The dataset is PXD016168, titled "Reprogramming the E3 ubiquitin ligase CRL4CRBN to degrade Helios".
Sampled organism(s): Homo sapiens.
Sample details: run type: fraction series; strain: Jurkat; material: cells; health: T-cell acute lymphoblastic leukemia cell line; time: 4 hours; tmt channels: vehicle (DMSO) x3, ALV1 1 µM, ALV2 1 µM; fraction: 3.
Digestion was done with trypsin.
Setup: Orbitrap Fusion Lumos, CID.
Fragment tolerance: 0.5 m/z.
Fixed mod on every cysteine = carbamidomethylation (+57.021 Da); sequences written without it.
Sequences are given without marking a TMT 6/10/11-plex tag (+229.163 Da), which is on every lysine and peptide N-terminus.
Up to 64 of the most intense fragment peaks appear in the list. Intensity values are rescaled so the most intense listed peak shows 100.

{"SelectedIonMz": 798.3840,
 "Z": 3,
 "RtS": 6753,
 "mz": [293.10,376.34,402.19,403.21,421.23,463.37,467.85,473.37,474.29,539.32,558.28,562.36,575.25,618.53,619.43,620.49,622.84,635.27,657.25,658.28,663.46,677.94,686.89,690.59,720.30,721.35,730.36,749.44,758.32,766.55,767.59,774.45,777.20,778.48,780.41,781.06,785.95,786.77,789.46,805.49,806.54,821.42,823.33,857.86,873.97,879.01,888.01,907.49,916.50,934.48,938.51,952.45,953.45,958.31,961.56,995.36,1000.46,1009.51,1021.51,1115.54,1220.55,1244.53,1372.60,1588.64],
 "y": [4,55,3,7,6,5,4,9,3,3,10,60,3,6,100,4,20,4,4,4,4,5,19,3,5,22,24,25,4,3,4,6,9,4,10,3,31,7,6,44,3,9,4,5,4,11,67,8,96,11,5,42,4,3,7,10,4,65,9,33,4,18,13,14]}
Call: TNM[+15.9949]QTMYEQSEWGWK, 99%
Modified residues: oxidation on M3
Formula: C100[13C]8H159N23[15N]2O32S2
Mass error: +2.8 ppm
Protein match: N-alpha-acetyltransferase 40 (NAA40, Q86UY6)
Protein positions: 79-93
Measured neutral mass: 2392.130 Da
Marked peaks:
376.34,y1
562.36,y2
619.43,y3
805.49,y4
403.21,y4++
934.48,y5
467.85,y5++
1021.51,y6
720.30,b4
821.42,b5
952.45,b6
1115.54,b7
558.28,b7++
1244.53,b8
622.84,b8++
1372.60,b9
686.89,b9++
730.36,b10++
1588.64,b11
888.01,b12++
916.50,b13++
1009.51,b14++
677.94,b9-H2O++
785.95,b11-H2O++
879.01,b12-H2O++
907.49,b13-H2O++
1000.46,b14-H2O++
721.35,y9++ or b10-H2O++
620.49,y3 isotope
806.54,y4 isotope
953.45,b6 isotope